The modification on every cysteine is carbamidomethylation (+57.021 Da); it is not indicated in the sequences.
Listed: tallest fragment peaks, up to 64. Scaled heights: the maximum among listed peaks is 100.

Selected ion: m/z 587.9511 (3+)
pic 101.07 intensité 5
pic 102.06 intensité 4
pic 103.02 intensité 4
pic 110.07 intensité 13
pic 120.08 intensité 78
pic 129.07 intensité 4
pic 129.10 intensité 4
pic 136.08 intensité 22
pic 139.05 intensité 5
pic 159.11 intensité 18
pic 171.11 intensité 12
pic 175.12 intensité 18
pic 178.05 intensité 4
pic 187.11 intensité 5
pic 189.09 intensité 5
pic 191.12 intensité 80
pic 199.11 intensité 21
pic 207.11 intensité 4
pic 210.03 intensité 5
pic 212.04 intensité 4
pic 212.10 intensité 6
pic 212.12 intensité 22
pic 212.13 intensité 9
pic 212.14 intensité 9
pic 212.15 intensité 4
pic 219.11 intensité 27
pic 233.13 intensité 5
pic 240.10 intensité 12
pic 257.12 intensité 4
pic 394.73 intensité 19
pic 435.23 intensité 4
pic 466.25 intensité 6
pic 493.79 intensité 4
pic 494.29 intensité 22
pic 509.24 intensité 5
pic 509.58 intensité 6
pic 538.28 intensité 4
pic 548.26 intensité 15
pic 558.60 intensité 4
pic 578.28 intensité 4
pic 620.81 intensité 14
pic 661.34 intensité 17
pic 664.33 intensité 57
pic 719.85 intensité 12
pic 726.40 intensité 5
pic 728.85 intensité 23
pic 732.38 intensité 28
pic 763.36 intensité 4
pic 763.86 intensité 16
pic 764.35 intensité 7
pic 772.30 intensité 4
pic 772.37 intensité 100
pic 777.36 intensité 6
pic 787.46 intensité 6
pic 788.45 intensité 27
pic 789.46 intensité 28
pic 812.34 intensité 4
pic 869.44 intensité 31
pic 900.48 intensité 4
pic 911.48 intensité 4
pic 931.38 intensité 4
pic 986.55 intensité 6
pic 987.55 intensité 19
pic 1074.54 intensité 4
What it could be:
1. AFSESGSNLHALMNQR (0.99)
PTMs: none; Molecular formula: C73H116N24O25S; Source protein: Rho GTPase-activating protein 11A (ARHGAP11A, Q6P4F7); Position in protein: 602-617; Observed mass: 1760.831 Da
What each peak is:
y14(2+)	772.37
a2	191.12
immonium F	120.08
y12(2+)	664.33
y7	869.44
y6	732.38
b2	219.11
y13(2+)	728.85
y1	175.12
y5	661.34
y14-NH3(2+)	763.86
y4	548.26
y11(2+)	620.81
immonium H	110.07
y13-H2O(2+)	719.85
immonium Q	101.07
immonium E	102.06
y14-H2O(2+)	763.36
y7(2+)	435.23

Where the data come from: Sampled organism(s): Homo sapiens. Proteins were digested with trypsin. Fragmentation: HCD.